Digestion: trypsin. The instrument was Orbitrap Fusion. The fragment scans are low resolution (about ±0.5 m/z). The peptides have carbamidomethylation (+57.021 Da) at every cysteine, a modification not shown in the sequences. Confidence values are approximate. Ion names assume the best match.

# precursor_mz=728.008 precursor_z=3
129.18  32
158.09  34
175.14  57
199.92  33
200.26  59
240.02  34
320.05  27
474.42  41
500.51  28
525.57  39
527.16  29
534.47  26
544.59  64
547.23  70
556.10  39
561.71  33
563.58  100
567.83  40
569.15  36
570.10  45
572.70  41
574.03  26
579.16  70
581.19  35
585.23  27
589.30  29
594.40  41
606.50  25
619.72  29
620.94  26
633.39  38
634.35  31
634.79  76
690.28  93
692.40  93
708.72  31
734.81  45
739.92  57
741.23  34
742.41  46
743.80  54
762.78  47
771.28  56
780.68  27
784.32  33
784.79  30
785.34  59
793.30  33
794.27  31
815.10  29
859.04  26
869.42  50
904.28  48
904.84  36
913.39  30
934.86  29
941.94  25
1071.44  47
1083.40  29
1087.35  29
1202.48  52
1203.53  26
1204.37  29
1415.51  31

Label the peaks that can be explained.
175.14 -> y1 +R | 771.28 -> y6 | 1087.35 -> y9 +SND | 544.59 -> y9++ | 1202.48 -> y10 +D | 1415.51 -> y12 +NV | 708.72 -> y12++ | 743.80 -> y13++ +A | 793.30 -> y14++ +V | 200.26 -> a2 | 784.79 -> y14-NH3++ or y14-H2O++ | 1203.53 -> y10 iso1

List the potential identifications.
- QVIQQVANVDSNDHNSEER | 0.99

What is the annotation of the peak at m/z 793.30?
Assignment for m/z 793.30: y14++, i.e. the last 14 residues (VANVDSNDHNSEER), charge 2+.

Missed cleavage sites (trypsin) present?
Missed sites: 0.